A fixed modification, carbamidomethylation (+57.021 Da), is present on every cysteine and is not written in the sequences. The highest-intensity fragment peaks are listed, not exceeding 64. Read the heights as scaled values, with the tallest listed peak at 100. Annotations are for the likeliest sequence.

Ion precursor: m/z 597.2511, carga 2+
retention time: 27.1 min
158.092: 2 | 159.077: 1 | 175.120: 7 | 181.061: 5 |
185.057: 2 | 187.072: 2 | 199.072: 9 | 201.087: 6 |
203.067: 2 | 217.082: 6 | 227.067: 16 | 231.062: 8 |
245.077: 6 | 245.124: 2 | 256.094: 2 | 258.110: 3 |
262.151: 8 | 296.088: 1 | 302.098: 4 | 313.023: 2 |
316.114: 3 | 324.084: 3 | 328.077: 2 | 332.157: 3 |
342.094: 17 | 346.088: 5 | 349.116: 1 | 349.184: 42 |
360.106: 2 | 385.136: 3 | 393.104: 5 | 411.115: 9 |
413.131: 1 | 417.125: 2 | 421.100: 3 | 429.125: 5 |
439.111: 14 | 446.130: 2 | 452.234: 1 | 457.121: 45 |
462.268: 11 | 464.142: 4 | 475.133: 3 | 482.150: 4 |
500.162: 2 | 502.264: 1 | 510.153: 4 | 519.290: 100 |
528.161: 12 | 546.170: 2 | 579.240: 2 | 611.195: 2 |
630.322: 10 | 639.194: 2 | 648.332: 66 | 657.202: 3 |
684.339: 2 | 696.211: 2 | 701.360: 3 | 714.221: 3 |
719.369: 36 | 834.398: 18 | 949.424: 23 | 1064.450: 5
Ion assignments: {"175.120": "y1", "262.151": "y2", "349.184": "y3", "462.268": "y4", "519.290": "y5", "648.332": "y6", "719.369": "y7", "834.398": "y8", "949.424": "y9", "1064.450": "y10", "245.077": "b2", "360.106": "b3", "475.133": "b4", "546.170": "b5", "158.092": "y1-NH3", "245.124": "y2-NH3", "332.157": "y3-NH3", "502.264": "y5-NH3", "630.322": "y6-H2O", "701.360": "y7-H2O", "227.067": "b2-H2O", "342.094": "b3-H2O", "457.121": "b4-H2O", "528.161": "b5-H2O", "657.202": "b6-H2O", "714.221": "b7-H2O", "217.082": "a2", "159.077": "DA-CO internal", "187.072": "DA internal", "201.087": "AE internal", "203.067": "DD-CO internal", "231.062": "DD internal", "258.110": "AEG internal", "302.098": "DDA internal", "316.114": "DAE internal", "346.088": "DDD internal", "417.125": "DDDA internal"}
Leading candidate: EDDDAEGLSSR
Estimated confidence: 0.99
Mods: none; Mass error: +2.7 ppm; Intensity explained: 84%; From protein: Sorting nexin-21 (SNX21, Q969T3); Location: 46-56; Precursor neutral mass: 1192.488 Da; Residues whose order the peaks leave open: none

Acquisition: The sample was prepared from Homo sapiens. MS/MS fragmentation: HCD.